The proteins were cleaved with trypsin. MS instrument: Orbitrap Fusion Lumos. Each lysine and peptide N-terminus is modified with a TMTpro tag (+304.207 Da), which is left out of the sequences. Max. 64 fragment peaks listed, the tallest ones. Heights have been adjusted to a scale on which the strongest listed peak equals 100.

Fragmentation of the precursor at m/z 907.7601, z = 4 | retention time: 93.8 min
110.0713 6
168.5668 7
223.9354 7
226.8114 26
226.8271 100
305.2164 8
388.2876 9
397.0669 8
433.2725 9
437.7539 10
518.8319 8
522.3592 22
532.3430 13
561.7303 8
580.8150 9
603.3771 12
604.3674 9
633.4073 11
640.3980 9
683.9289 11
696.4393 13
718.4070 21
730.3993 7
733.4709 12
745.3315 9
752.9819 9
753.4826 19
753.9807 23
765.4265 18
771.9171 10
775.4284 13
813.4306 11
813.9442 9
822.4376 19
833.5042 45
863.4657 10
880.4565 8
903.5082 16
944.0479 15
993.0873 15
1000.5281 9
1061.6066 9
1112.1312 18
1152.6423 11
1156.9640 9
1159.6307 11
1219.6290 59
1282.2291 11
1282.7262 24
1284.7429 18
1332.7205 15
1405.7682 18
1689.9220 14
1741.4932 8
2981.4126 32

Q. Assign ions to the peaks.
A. 522.3592 (y2), 833.5042 (y5), 633.4073 (y6 2+), 683.9289 (y7 2+), 733.4709 (y8 2+), 993.0873 (y12 2+), 1112.1312 (y14 2+), 433.2725 (b1), 532.3430 (b2), 603.3771 (b3), 718.4070 (b4), 775.4284 (b5), 1159.6307 (b9), 1405.7682 (b11), 771.9171 (b12 2+), 822.4376 (b13 2+), 1000.5281 (b16 2+), 813.4306 (b13-H2O 2+), 863.4657 (b14-NH3 2+), 903.5082 (precursor-NH3 4+), 110.0713 (immonium H), 305.2164 (whole tag)

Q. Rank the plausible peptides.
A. QVAN[+0.9840]GVVDAFVHTVEQYVTKPVDAK (prob. 0.98)

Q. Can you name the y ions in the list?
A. y2, y5, y6, y7, y8, y12 and y14.

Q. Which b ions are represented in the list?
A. b1, b2, b3, b4, b5, b9, b11, b12, b13 and b16.

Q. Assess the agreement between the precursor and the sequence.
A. The error is -0.5 ppm relative to the theoretical m/z of 907.7605.